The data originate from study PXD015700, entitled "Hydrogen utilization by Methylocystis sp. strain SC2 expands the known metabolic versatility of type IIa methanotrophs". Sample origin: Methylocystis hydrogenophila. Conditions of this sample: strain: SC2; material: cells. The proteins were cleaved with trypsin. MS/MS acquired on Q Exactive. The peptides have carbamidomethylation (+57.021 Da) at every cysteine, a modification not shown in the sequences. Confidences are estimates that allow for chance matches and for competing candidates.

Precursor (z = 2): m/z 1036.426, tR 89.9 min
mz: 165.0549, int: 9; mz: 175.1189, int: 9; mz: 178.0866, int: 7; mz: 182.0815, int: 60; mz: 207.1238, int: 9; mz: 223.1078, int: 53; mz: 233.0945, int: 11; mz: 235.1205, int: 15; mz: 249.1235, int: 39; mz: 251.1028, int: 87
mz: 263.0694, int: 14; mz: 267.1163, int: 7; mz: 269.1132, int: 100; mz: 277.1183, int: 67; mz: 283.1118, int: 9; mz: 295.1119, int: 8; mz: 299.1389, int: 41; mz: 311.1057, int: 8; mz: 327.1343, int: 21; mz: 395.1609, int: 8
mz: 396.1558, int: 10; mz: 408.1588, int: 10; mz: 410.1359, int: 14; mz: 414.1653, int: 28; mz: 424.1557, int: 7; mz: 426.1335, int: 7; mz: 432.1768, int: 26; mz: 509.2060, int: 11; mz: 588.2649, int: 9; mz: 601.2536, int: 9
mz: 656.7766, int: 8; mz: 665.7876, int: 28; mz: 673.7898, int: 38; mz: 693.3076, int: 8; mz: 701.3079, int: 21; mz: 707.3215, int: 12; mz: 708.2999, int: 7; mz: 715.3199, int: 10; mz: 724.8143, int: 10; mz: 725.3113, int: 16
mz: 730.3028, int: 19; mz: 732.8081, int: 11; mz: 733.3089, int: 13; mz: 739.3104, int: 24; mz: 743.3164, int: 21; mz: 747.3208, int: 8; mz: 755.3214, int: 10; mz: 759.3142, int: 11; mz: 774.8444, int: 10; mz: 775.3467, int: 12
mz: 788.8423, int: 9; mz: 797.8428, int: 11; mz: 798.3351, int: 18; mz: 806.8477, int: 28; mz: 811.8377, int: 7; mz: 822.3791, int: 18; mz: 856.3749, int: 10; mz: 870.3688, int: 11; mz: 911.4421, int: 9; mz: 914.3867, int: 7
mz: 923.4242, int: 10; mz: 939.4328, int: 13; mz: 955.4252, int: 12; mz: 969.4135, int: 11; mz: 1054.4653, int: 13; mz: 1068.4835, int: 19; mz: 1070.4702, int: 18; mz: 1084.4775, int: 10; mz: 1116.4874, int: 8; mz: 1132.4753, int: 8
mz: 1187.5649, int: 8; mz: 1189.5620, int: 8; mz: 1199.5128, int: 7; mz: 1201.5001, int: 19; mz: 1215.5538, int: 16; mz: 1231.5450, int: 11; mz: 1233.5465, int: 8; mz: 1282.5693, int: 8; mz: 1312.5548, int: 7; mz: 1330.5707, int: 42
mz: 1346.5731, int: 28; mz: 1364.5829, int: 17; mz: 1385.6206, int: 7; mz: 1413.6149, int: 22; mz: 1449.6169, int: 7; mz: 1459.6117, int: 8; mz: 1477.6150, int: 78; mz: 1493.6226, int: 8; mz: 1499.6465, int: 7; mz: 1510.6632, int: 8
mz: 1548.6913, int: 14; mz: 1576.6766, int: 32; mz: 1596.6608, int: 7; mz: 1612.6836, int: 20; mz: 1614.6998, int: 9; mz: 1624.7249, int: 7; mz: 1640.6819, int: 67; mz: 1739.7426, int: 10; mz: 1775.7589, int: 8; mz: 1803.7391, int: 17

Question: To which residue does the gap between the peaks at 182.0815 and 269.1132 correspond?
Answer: Gap of 87.0317 observed, consistent with residue mass 87.0320 for serine (S).

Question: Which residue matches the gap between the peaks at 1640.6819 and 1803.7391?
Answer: The step is 163.0572; tyrosine (Y) has residue mass 163.0633 and matches it.

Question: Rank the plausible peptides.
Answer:
#1 FEMTPHPVEFDM(+15.99)YYSY (confidence 95%)

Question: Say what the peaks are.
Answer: 182.0815 -> y1; 207.1238 -> int(PH-CO); 233.0945 -> int(MT); 235.1205 -> int(PH); 249.1235 -> a2; 251.1028 -> y2-H2O; 263.0694 -> int(DM(+15.99)); 269.1132 -> y2; 277.1183 -> b2; 283.1118 -> int(M(+15.99)Y-CO); 299.1389 -> int(YY-CO); 311.1057 -> int(M(+15.99)Y); 327.1343 -> int(YY); 408.1588 -> b3; 410.1359 -> int(FDM(+15.99)); 414.1653 -> y3-H2O; 426.1335 -> int(DM(+15.99)Y); 432.1768 -> y3; 509.2060 -> b4; 588.2649 -> int(PVEFD); 665.7876 -> b11++; 715.3199 -> a6; 725.3113 -> b6-H2O; 730.3028 -> b12-H2O++; 739.3104 -> b12++; 743.3164 -> b6; 811.8377 -> b13-H2O++; 911.4421 -> a8; 939.4328 -> b8; 1068.4835 -> b9; 1215.5538 -> b10; 1312.5548 -> b11-H2O; 1330.5707 -> b11; 1413.6149 -> b12-CH4SO; 1449.6169 -> a12; 1459.6117 -> b12-H2O; 1477.6150 -> b12; 1499.6465 -> y12-CH4SO; 1576.6766 -> b13-CH4SO; 1612.6836 -> a13; 1640.6819 -> b13; 1739.7426 -> b14-CH4SO; 1803.7391 -> b14

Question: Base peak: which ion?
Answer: Peak m/z 269.1132 -> y2: the last 2 residues (SY), charge 1+.

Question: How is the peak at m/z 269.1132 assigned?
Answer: The peak at m/z 269.1132 belongs to y2, i.e. the last 2 residues (SY), charge 1+.

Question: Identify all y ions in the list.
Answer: y1, y2 and y3.